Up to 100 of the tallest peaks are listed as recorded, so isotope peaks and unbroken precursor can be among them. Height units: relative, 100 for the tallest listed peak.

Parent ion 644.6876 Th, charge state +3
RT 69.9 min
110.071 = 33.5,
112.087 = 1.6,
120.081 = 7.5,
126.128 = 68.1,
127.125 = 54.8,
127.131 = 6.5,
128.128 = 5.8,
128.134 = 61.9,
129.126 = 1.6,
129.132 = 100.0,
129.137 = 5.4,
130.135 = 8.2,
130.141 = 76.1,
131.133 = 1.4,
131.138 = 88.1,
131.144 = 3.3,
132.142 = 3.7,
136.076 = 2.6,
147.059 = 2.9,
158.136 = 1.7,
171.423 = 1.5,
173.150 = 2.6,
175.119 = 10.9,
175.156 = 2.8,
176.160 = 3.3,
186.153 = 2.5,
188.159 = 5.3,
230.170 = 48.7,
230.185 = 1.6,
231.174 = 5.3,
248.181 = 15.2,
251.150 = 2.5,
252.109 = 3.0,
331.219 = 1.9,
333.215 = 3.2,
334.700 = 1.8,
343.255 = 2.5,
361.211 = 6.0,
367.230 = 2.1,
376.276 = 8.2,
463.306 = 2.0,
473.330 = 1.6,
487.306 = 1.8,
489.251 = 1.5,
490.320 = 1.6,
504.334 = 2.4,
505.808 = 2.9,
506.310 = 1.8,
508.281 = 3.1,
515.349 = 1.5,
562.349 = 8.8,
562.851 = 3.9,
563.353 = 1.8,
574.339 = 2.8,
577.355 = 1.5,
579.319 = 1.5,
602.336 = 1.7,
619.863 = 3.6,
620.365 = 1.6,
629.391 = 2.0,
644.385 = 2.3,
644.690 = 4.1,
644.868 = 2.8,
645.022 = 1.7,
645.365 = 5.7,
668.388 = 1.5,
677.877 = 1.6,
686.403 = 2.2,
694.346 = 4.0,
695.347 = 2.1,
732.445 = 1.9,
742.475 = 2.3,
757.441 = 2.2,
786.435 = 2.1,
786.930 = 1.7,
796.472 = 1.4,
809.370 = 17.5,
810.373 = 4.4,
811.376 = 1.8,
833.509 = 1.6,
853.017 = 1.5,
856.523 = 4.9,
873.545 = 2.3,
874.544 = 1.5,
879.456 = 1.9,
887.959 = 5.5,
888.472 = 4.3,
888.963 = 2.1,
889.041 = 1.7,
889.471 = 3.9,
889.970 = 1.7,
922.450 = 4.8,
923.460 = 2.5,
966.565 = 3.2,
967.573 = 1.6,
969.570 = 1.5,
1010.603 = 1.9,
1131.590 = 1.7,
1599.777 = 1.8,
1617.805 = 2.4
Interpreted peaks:
y1 175.119
y5 873.545
y6 1010.603
y6(2+) 505.808
y7(2+) 562.349
y8(2+) 619.863
y11(2+) 786.435
b1 361.211
b2 508.281
b3 579.319
b4 694.346
b5 809.370
b6 922.450
y2-NH3 515.349
y3-NH3 629.391
y4-NH3 742.475
y5-NH3 856.523
a1 333.215
parent(3+) 644.690
Imm-H 110.071
Imm-R-NH3 112.087
Imm-F 120.081
cleaved tag 230.170
reporter ion 126.128
reporter ion 127.125
reporter ion 127.131
reporter ion 128.128
reporter ion 128.134
reporter ion 129.126
reporter ion 129.132
reporter ion 129.137
reporter ion 130.135
reporter ion 130.141
reporter ion 131.133
reporter ion 131.138
reporter ion 131.144
reporter ion iso1 132.142
cleaved tag iso1 231.174
y6(2+) iso1 506.310
y7(2+) iso1 562.851
y7(2+) iso2 563.353
y8(2+) iso1 620.365
parent(3+) iso1 645.022
b4 iso1 695.347
y11(2+) iso1 786.930
b5 iso1 810.373
b5 iso2 811.376
y5 iso1 874.544
b6 iso1 923.460
Likeliest peptide: [TMT6plex]-MFADDLHNLNK[TMT6plex]R
Probability: 99%
Modifications: a TMT 6/10/11-plex tag on the N-terminus and a TMT 6/10/11-plex tag on K11; Chemical formula: C79[13C]8H140N22[15N]2O23S; Calculated monoisotopic mass: 1931.0453 Da; Backbone bonds with an ion: 8 of 11; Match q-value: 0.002; From protein: Large ribosomal subunit protein mL51 (MRPL51, Q4U2R6); Residues: 102-113; Measured neutral mass: 1931.041 Da

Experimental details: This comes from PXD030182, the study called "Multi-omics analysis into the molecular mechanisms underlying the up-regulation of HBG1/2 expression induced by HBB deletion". Origin (species): Homo sapiens. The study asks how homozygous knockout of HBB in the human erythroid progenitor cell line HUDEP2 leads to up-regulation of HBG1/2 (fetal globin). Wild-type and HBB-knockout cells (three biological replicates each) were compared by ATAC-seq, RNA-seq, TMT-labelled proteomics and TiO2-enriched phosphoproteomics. Protease for the digest: trypsin. Setup: LTQ Orbitrap, HCD.